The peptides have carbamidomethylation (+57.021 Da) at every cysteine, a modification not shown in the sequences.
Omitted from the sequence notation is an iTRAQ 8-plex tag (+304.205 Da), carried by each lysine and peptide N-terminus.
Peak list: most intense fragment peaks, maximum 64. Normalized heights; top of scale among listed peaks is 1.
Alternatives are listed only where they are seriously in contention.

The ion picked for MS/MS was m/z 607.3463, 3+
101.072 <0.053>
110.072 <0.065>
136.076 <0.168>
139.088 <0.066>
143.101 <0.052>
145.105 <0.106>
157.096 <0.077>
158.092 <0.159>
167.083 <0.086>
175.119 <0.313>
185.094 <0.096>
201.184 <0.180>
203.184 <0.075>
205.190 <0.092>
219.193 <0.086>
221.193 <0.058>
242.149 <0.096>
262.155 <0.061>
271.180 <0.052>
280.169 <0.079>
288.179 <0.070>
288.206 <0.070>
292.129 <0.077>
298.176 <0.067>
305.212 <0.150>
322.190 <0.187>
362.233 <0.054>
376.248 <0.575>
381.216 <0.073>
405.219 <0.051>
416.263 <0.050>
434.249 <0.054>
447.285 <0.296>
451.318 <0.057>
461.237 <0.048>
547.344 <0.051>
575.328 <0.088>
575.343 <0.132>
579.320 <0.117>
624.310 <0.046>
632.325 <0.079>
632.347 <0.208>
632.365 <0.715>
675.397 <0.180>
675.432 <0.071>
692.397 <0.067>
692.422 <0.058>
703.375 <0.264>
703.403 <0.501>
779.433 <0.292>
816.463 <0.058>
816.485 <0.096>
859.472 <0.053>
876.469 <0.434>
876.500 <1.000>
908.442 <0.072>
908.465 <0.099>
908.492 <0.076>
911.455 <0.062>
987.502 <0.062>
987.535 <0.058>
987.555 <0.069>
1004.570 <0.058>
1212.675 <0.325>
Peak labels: 175.119 [y1]; 288.206 [y2]; 416.263 [y3]; 579.320 [y4]; 692.397 [y5]; 779.433 [y6]; 876.500 [y7]; 1004.570 [y8]; 376.248 [b1]; 447.285 [b2]; 575.343 [b3]; 632.365 [b4]; 703.403 [b5]; 816.485 [b6]; 158.092 [y1-NH3]; 271.180 [y2-NH3]; 381.216 [y6-H2O^2]; 859.472 [y7-NH3]; 987.535 [y8-NH3]; 547.344 [a3]; 242.149 [internal LQ]; 292.129 [internal YQ]; 298.176 [internal PSL]; 461.237 [internal PSLY]; 101.072 [immonium Q]; 136.076 [immonium Y]; 305.212 [tag ion]
Top candidate: AAQGALQPSLYQIR
ID confidence: very strong, 99%
Elemental formula: C74[13C]7H134N23[15N]O23 | Calculated mass: 1819.0259 Da | Precursor mass error: -4.8 ppm | Cleavages seen: 13 of 13 | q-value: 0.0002 | From protein: FLII actin remodeling protein (FLII, A0ABI8AFV7) | Location: 1026-1039 | Neutral mass: 1819.017 Da | Order taken from the database: none

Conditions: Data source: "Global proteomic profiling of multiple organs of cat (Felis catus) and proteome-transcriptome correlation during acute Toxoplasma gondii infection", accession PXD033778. This one is from Felis catus. Proteolysis was carried out with trypsin. Data were collected on TripleTOF 5600.